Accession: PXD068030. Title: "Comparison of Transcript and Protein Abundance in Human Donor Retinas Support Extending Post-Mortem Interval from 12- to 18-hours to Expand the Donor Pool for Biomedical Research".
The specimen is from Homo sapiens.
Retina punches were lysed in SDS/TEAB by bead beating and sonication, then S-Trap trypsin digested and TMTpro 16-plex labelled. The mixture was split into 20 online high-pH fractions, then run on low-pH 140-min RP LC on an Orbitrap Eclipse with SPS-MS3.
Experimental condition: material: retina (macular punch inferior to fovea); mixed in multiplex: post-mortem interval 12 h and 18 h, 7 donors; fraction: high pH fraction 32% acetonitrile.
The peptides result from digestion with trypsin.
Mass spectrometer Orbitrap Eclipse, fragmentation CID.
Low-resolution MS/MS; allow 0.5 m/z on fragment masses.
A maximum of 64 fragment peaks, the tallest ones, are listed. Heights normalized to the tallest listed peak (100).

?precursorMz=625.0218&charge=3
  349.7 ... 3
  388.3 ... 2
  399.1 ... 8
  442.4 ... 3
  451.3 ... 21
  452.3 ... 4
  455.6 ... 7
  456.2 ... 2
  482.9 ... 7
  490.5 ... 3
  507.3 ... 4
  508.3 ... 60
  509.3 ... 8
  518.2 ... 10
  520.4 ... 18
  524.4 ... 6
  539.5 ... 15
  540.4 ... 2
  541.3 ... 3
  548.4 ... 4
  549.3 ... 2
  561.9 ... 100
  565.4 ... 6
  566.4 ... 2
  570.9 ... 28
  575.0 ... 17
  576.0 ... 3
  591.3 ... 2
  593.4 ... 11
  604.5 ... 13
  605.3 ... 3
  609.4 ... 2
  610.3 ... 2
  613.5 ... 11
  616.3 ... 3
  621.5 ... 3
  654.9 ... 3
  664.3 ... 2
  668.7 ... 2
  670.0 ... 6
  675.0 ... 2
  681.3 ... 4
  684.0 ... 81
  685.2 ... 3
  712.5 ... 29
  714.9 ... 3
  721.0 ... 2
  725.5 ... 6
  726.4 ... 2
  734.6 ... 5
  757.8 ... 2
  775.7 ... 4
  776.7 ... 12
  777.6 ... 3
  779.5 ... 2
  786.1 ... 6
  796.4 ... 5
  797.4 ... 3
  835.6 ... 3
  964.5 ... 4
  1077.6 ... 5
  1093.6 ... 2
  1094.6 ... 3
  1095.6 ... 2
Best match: (tmtpro)-NTPSFLIAC(cam)NK(tmtpro)
Probability correct: 90%
Chemical formula: C71[13C]14H139N17[15N]4O23S | Calculated mass: 1872.0424 Da | Precursor mass error: +0.6 ppm | Observed mass: 1872.044 Da | Stretches of unproven order: N1-T2, P3-L6
Fragment assignments:
451.3	y(1)+
520.4	b(2)+
575.0	b(8)++
539.5	b(7)++
399.1	y(4)++
565.4	y(2)+
725.5	y(3)+
796.4	y(4)+
1077.6	b(7)+
964.5	b(6)+
452.3	y(1)+ M+1
797.4	y(4)+ M+1
726.4	y(3)+ M+1
566.4	y(2)+ M+1